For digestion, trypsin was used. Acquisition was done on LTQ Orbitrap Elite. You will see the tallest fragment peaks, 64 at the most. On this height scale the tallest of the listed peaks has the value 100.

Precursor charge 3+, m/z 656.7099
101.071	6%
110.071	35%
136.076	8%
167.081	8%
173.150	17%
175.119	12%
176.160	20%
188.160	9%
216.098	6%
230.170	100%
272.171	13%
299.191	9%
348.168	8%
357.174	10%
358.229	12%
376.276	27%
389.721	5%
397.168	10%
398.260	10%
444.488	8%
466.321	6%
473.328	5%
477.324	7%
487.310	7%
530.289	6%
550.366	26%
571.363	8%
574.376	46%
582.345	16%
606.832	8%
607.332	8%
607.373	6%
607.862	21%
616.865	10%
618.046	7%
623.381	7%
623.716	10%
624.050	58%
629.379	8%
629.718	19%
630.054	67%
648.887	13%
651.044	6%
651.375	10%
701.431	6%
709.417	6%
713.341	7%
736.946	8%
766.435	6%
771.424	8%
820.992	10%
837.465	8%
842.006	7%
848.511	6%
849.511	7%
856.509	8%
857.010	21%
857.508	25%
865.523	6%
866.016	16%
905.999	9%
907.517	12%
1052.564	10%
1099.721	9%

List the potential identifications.
1. (tmt)-S(ph)VASSQPAK(tmt)PTK(tmt) [0.85]
2. (tmt)-SVAS(ph)SQPAK(tmt)PTK(tmt) [0.10]
3. (tmt)-SVASS(ph)QPAK(tmt)PTK(tmt) [0.05]

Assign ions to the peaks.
{"Q immonium": 101.07, "whole tag": 230.17, "y(1)": 376.28, "b(1)": 397.17, "b(2)-H3PO4": 398.26, "y(4)++": 466.32, "y(2)": 477.32, "y(6)++": 550.37, "y(3)": 574.38, "prec-H3PO4+++": 624.05, "b(9)-H3PO4++": 648.89, "y(9)++": 701.43, "y(10)++": 736.95, "b(6)-H3PO4": 771.42, "y(6)": 1099.72}

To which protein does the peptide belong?
Tight junction protein ZO-1 (Tjp1, A0A0G2K2P5), residues 175 to 186.

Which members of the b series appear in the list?
b1.

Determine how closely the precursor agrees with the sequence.
The deviation from the calculated m/z of 656.7093 is +0.9 ppm.

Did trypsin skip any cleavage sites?
Missed cleavages: none.